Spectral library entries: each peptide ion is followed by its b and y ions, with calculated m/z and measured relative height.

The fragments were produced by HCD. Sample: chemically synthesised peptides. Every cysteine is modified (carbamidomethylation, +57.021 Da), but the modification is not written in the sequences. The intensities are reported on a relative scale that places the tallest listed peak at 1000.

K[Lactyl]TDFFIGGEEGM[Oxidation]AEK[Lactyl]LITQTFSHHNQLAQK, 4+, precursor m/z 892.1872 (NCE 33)
#1 1652.850 ... 126 (y14)
#2 1600.684 ... 60 (b14)
#3 1539.766 ... 341 (y13)
#4 1438.719 ... 136 (y12)
#5 1371.661 ... 68 (y24²⁺)
#6 1310.660 ... 301 (y11)
#7 1253.568 ... 173 (b11)
#8 1252.599 ... 66 (b21²⁺)
#9 1250.118 ... 162 (y21²⁺)
#10 1209.612 ... 290 (y10)
#11 1196.547 ... 128 (b10)
#12 1185.597 ... 273 (y20²⁺)
#13 1157.086 ... 75 (y19²⁺)
#14 1083.569 ... 643 (y18²⁺)
#15 1067.504 ... 194 (b9)
#16 1062.544 ... 370 (y9)
#17 1048.050 ... 606 (y17²⁺)
#18 983.529 ... 656 (y16²⁺)
#19 975.512 ... 307 (y8)
#20 938.462 ... 129 (b8)
#21 883.471 ... 1000 (y15²⁺)
#22 881.440 ... 132 (b7)
#23 838.453 ... 391 (y7)
#24 826.929 ... 954 (y14²⁺)
#25 824.419 ... 489 (b6)
#26 770.387 ... 704 (y13²⁺)
#27 719.863 ... 134 (y12²⁺)
#28 711.335 ... 677 (b5)
#29 701.394 ... 276 (y6)
#30 655.834 ... 92 (y11²⁺)
#31 605.310 ... 68 (y10²⁺)
#32 587.351 ... 76 (y5)
#33 564.266 ... 362 (b4)
#34 534.256 ... 78 (b9²⁺)
#35 488.260 ... 48 (y8²⁺)
#36 469.735 ... 58 (b8²⁺)
#37 459.293 ... 132 (y4)
#38 441.224 ... 53 (b7²⁺)
#39 417.198 ... 543 (b3)
#40 346.208 ... 368 (y3)
#41 302.171 ... 299 (b2)
#42 275.171 ... 231 (y2)
#43 147.113 ... 227 (y1)

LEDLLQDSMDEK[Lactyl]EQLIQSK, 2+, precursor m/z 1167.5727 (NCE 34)
#1 1507.731 ... 89 (y12)
#2 1289.658 ... 118 (y10)
#3 1045.589 ... 86 (y8)
#4 845.473 ... 126 (y7)
#5 716.430 ... 87 (y6)
#6 588.372 ... 135 (y5)
#7 475.287 ... 209 (y4)
#8 471.245 ... 234 (b4)
#9 362.203 ... 183 (y3)
#10 358.161 ... 1000 (b3)
#11 243.134 ... 307 (b2)
#12 234.145 ... 230 (y2)
#13 147.113 ... 129 (y1)

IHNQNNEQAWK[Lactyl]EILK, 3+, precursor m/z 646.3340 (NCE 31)
#1 1564.714 ... 6 (b12)
#2 1235.555 ... 33 (b10)
#3 1216.657 ... 18 (y9)
#4 1087.615 ... 378 (y8)
#5 1049.476 ... 275 (b9)
#6 978.439 ... 246 (b8)
#7 959.556 ... 777 (y7)
#8 888.519 ... 942 (y6)
#9 850.380 ... 336 (b7)
#10 839.403 ... 9 (b13²⁺)
#11 782.861 ... 6 (b12²⁺)
#12 721.338 ... 464 (b6)
#13 718.339 ... 38 (b11²⁺)
#14 702.440 ... 1000 (y5)
#15 618.281 ... 58 (b10²⁺)
#16 608.832 ... 66 (y9²⁺)
#17 607.295 ... 395 (b5)
#18 525.242 ... 134 (b9²⁺)
#19 502.324 ... 370 (y4)
#20 493.252 ... 652 (b4)
#21 444.763 ... 201 (y6²⁺)
#22 425.694 ... 262 (b7²⁺)
#23 373.281 ... 224 (y3)
#24 365.193 ... 233 (b3)
#25 361.172 ... 269 (b6²⁺)
#26 351.723 ... 8 (y5²⁺)
#27 260.197 ... 617 (y2)
#28 251.150 ... 592 (b2)
#29 187.144 ... 50 (y3²⁺)
#30 147.113 ... 677 (y1)

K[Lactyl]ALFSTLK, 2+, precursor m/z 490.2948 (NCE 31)
#1 833.477 ... 9 (b7)
#2 779.466 ... 434 (y7)
#3 720.393 ... 382 (b6)
#4 708.429 ... 631 (y6)
#5 619.345 ... 6 (b5)
#6 595.345 ... 272 (y5)
#7 532.313 ... 56 (b4)
#8 448.277 ... 287 (y4)
#9 385.245 ... 290 (b3)
#10 361.245 ... 101 (y3)
#11 360.700 ... 26 (b6²⁺)
#12 310.176 ... 39 (b5²⁺)
#13 272.160 ... 387 (b2)
#14 260.197 ... 294 (y2)
#15 147.113 ... 1000 (y1)

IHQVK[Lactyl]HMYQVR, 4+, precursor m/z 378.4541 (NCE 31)
#1 1109.556 ... 3 (b8)
#2 946.493 ... 12 (b7)
#3 833.409 ... 44 (y6)
#4 815.452 ... 45 (b6)
#5 696.350 ... 185 (y5)
#6 678.393 ... 80 (b5)
#7 630.830 ... 8 (y9²⁺)
#8 566.800 ... 10 (y8²⁺)
#9 565.309 ... 313 (y4)
#10 555.282 ... 151 (b8²⁺)
#11 517.266 ... 133 (y7²⁺)
#12 478.277 ... 40 (b4)
#13 473.750 ... 189 (b7²⁺)
#14 466.575 ... 354 (y10³⁺)
#15 446.233 ... 20 (b10³⁺)
#16 417.208 ... 164 (y6²⁺)
#17 413.210 ... 5 (b9³⁺)
#18 408.230 ... 516 (b6²⁺)
#19 402.246 ... 264 (y3)
#20 379.209 ... 877 (b3)
#21 378.203 ... 1000 (y8³⁺)
#22 348.679 ... 23 (y5²⁺)
#23 316.169 ... 81 (b7³⁺)
#24 283.158 ... 43 (y4²⁺)
#25 274.187 ... 703 (y2)
#26 272.489 ... 7 (b6³⁺)
#27 251.150 ... 380 (b2)
#28 201.627 ... 5 (y3²⁺)
#29 175.119 ... 572 (y1)
#30 137.597 ... 17 (y2²⁺)
#31 126.079 ... 10 (b2²⁺)

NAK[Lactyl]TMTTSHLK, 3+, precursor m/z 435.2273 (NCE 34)
#1 918.471 ... 219 (y8)
#2 817.424 ... 305 (y7)
#3 686.383 ... 1000 (y6)
#4 618.292 ... 812 (b5)
#5 585.336 ... 600 (y5)
#6 579.285 ... 375 (b10²⁺)
#7 487.251 ... 386 (b4)
#8 484.288 ... 561 (y4)
#9 397.256 ... 350 (y3)
#10 386.203 ... 430 (b3)
#11 260.197 ... 392 (y2)
#12 186.087 ... 168 (b2)
#13 147.113 ... 644 (y1)

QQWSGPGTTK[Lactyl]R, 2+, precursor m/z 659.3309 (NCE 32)
#1 1189.596 ... 771 (y10)
#2 1061.537 ... 686 (y9)
#3 943.427 ... 12 (b9)
#4 875.458 ... 1000 (y8)
#5 842.379 ... 28 (b8)
#6 788.426 ... 481 (y7)
#7 731.405 ... 348 (y6)
#8 684.310 ... 10 (b6)
#9 595.302 ... 220 (y10²⁺)
#10 577.330 ... 41 (y4)
#11 476.283 ... 91 (y3)
#12 443.204 ... 67 (b3)
#13 438.233 ... 41 (y8²⁺)
#14 394.717 ... 14 (y7²⁺)
#15 375.235 ... 251 (y2)
#16 366.206 ... 107 (y6²⁺)
#17 257.124 ... 332 (b2)
#18 175.119 ... 634 (y1)

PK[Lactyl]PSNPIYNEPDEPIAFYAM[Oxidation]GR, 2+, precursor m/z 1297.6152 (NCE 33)
#1 1998.927 ... 56 (y17)
#2 1788.790 ... 67 (y15)
#3 1625.726 ... 103 (y14)
#4 1382.641 ... 358 (y12)
#5 1212.589 ... 63 (b10)
#6 1170.561 ... 134 (y10)
#7 1041.519 ... 177 (y9)
#8 831.382 ... 104 (y7)
#9 760.345 ... 76 (y6)
#10 693.357 ... 37 (b6)
#11 691.824 ... 41 (y12²⁺)
#12 613.276 ... 92 (y5)
#13 596.304 ... 251 (b5)
#14 482.261 ... 106 (b4)
#15 450.213 ... 46 (y4)
#16 298.176 ... 1000 (b2)
#17 232.140 ... 65 (y2)
#18 175.119 ... 86 (y1)